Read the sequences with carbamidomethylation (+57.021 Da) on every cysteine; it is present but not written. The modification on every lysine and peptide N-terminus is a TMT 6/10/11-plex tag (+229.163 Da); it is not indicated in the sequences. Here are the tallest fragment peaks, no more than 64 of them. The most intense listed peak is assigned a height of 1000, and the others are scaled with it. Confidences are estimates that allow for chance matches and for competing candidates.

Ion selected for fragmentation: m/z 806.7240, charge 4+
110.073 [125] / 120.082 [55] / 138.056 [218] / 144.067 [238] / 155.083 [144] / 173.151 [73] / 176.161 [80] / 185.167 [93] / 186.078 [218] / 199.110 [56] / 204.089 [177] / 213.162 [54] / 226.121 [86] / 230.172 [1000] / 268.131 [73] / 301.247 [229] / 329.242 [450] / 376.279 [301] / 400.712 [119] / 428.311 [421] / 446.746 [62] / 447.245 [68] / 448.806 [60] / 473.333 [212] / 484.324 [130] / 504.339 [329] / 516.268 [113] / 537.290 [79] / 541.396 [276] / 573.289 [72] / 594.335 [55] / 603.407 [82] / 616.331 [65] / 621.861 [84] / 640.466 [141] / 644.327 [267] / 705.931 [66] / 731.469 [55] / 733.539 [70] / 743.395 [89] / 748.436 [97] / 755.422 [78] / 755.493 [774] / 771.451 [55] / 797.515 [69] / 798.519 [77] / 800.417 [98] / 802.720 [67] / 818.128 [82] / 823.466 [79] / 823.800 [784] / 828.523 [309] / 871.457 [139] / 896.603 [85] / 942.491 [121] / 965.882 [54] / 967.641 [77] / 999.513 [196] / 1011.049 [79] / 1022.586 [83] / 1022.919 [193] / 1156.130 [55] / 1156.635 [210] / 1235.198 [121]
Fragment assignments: y1 +K 376.279; y2 +K 733.539; y3 +Y 896.603; y3++ 448.806; y4 +A 967.641; y4++ 484.324; y8++ 705.931; y9++ +M 771.451; y13+++ 748.436; y15++ +PE 1235.198; y15+++ 823.800; y19+++ 965.882; b1 +V 329.242; b2 +V 428.311; b3 +I 541.396; b4 +V 640.466; b5 +D 755.493; b17-NH3++ 1156.130; a1 301.247; VI-CO internal 185.167; VI internal 213.162; whole tag 230.172
Proposed peptides:
1. VVIVDPETNKEMSVQEAYKK [99%]
Chemical formula: C133[13C]16H247N29[15N]4O42S; Share of listed intensity explained: 51%; From protein: Desmoplakin (Dsp, E9Q557); Position in protein: 2478-2497

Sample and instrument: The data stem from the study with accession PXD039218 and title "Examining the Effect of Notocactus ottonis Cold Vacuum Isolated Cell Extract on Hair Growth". Skin proteins extracted, FASP trypsin digestion, TMT 10-plex labelling, basic pH reversed-phase stage-tip fractionation into 12 fractions, LC-MS/MS on Q Exactive. The sample: organism: Mus musculus; material: skin; treatment: vehicle (propylene glycol, ethanol, water); time: 1 week; fraction: 4. Cleavage enzyme: trypsin. Run on Q Exactive, fragmented with HCD.